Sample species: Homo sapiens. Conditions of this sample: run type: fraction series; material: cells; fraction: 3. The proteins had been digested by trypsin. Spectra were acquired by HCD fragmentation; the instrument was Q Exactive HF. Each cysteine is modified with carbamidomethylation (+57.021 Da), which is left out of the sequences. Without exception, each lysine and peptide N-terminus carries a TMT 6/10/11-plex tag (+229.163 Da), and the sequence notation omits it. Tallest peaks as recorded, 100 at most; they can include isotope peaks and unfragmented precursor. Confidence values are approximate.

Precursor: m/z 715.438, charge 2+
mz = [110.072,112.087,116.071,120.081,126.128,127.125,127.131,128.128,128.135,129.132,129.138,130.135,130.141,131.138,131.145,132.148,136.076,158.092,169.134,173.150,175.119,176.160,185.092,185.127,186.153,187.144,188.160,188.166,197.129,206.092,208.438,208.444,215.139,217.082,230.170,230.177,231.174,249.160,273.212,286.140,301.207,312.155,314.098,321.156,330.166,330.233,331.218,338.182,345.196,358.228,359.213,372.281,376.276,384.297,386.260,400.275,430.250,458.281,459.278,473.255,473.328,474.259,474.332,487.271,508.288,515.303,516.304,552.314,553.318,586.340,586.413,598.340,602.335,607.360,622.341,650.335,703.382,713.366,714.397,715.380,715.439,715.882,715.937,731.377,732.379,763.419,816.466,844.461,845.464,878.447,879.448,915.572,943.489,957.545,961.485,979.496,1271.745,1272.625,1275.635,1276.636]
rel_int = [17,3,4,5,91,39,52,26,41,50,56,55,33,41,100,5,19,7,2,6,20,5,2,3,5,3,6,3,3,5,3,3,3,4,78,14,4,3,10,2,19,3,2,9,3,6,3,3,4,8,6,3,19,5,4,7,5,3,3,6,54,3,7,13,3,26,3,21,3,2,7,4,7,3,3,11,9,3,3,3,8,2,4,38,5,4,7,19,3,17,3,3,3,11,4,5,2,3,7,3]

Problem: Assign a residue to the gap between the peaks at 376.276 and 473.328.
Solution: Taking the difference yields 97.052, in agreement with proline (P), residue mass 97.053.

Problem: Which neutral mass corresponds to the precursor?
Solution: Neutral mass: 1428.861 Da; formula: (m/z − 1.00728) × 2.

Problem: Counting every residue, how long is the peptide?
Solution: Number of residues: 9.

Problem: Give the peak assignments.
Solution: 376.276 = y1 +K, 473.328 = y2 +P, 586.413 = y3 +L, 915.572 = y6 +SQ(deam)I, 301.207 = b1 +A, 400.275 = b2 +V, 515.303 = b3 +D, 602.335 = b4 +S, 731.377 = b5 +Q(deam), 844.461 = b6 +I, 957.545 = b7 +L, 713.366 = b5-H2O, 273.212 = a1, 372.281 = a2, 703.382 = a5, 816.466 = a6, 715.439 = p^2+, 312.155 = int. SQ(deam)I-H2O, 330.166 = int. SQ(deam)I, 230.170 = whole tag, 126.128 = reporter ion, 127.125 = reporter ion, 127.131 = reporter ion, 128.128 = reporter ion, 128.135 = reporter ion, 129.132 = reporter ion, 129.138 = reporter ion, 130.135 = reporter ion, 130.141 = reporter ion, 131.138 = reporter ion, 131.145 = reporter ion, 132.148 = reporter ion isotope, 231.174 = whole tag isotope, 474.332 = y2 isotope, 516.304 = b3 isotope, 715.937 = p^2+ isotope, 732.379 = b5 isotope, 845.464 = b6 isotope

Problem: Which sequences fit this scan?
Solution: AVDSQ(deam)ILPK (99%)

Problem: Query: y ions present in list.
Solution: y1, y2, y3 and y6.

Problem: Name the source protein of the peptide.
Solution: Large ribosomal subunit protein eL6 (RPL6, Q02878), residues 252 to 260.

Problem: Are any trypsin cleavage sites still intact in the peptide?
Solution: The peptide contains none.

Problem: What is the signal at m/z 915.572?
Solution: m/z 915.572 corresponds to y6, i.e. the last 6 residues (SQILPK), charge 1+.